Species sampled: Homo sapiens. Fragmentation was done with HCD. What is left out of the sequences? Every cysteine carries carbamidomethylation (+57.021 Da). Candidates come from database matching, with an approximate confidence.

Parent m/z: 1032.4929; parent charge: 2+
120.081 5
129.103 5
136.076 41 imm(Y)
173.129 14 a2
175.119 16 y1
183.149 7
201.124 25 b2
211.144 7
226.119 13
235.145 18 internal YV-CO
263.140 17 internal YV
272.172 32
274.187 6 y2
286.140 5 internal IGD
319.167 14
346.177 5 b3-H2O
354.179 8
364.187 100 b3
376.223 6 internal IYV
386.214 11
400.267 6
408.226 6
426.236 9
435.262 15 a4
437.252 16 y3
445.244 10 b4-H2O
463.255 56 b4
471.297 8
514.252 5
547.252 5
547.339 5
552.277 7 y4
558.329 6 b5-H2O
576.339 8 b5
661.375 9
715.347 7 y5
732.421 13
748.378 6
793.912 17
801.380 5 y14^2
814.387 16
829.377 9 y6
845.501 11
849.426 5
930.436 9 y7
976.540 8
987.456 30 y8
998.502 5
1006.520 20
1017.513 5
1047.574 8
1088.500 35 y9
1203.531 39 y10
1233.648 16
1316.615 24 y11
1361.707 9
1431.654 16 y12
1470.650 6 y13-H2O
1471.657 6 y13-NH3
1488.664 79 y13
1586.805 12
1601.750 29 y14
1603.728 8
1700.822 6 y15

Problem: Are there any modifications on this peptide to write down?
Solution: The answer is no.

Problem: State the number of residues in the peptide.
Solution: 18 residues long.

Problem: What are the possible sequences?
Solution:
1. SIYVIGDLDTGTNYDYVR | 0.90

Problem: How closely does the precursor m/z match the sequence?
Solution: Error -6.5 ppm vs. calculated m/z 1032.4997.

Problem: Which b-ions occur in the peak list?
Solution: b2, b3, b4 and b5.